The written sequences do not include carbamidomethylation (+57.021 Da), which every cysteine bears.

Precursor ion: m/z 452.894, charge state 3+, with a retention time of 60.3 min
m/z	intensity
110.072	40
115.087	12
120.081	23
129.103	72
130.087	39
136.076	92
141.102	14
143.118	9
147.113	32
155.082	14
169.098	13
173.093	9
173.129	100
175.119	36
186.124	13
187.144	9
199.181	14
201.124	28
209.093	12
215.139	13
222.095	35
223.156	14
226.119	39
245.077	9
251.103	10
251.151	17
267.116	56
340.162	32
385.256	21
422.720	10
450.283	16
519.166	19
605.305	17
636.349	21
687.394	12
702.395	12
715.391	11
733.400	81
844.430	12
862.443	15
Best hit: MYSIEPADRFK
Confidence in the match: very high, 99%
Modifications: none; Elemental formula: C61H93N15O18S; Calculated monoisotopic mass: 1355.6544 Da; Matched intensity: 46%; Backbone bonds with an ion: 5 of 10; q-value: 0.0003; Stretches of unproven order: M1-I4, A7-D8, R9-F10
Assigned peaks:
110.072	40	unassigned
115.087	12	unassigned
120.081	23	imm F
129.103	72	y1-H2O
130.087	39	y1-NH3
136.076	92	imm Y
141.102	14	unassigned
143.118	9	unassigned
147.113	32	y1
155.082	14	unassigned
169.098	13	unassigned
173.093	9	unassigned
173.129	100	unassigned
175.119	36	unassigned
186.124	13	unassigned
187.144	9	unassigned
199.181	14	unassigned
201.124	28	unassigned
209.093	12	unassigned
215.139	13	unassigned
222.095	35	unassigned
223.156	14	unassigned
226.119	39	unassigned
245.077	9	unassigned
251.103	10	unassigned
251.151	17	unassigned
267.116	56	a2
340.162	32	unassigned
385.256	21	unassigned
422.720	10	y7-H2O^2+
450.283	16	y3
519.166	19	unassigned
605.305	17	unassigned
636.349	21	y5
687.394	12	unassigned
702.395	12	unassigned
715.391	11	y6-H2O
733.400	81	y6
844.430	12	y7-H2O
862.443	15	y7

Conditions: Sample from Mus musculus. Proteomic comparison of isolated lung alveolar type 2 cells from postnatal day 21 mice. Mice carry the surfactant protein C I73T knock-in mutation, with or without AT2-specific Emc3 deletion, and are compared with controls. The aim is to see how Emc3 loss changes the proteome altered by the mutation. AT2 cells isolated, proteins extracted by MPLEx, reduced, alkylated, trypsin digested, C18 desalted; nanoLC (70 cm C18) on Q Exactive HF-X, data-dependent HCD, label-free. Conditions of this sample: strain: C57BL/6J; material: isolated lung alveolar type 2 cells; genotype: wild type (WT/CreERT). The proteins were cleaved with trypsin. Fragmentation: HCD.